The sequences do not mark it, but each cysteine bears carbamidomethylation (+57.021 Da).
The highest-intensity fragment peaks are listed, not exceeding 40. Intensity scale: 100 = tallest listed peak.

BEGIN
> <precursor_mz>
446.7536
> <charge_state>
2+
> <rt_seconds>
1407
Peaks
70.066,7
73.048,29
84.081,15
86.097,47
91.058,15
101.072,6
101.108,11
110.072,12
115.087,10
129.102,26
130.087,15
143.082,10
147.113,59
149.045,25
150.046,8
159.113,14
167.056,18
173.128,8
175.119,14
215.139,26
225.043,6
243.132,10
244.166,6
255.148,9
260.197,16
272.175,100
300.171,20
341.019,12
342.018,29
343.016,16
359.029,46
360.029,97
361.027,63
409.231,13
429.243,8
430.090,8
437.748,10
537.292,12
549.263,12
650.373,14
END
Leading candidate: ELLQHPR, confident, 99%
Modifications: none
Molecular formula: C39H65N13O11
Mass error: -0.0 ppm
Matched intensity: 32%
Cleavages seen: 5 of 6
Protein: D-3-phosphoglycerate dehydrogenase (PGDH, D7FJJ0)
Protein's organism: Ectocarpus siliculosus
Order not shown by the fragments: E1-L2
Marked peaks:
- imm. P, 70.066
- imm. L/I, 86.097
- imm. Q, 101.072
- imm. H, 110.072
- y1, 175.119
- a2, 215.139
- b2, 243.132
- y2-NH3, 255.148
- y2, 272.175
- y3, 409.231
- precursor-H2O²⁺, 437.748
- y4, 537.292
- y5, 650.373

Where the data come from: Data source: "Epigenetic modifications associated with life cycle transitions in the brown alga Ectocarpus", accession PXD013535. The sample originates from Ectocarpus siliculosus. The sample: strain: Ec32; material: histones from isolated nuclei; extract: acid-extracted histones, SDS-PAGE gel band, protease digest. Digestion protease: trypsin. Which instrument and fragmentation? Q Exactive HF-X and HCD.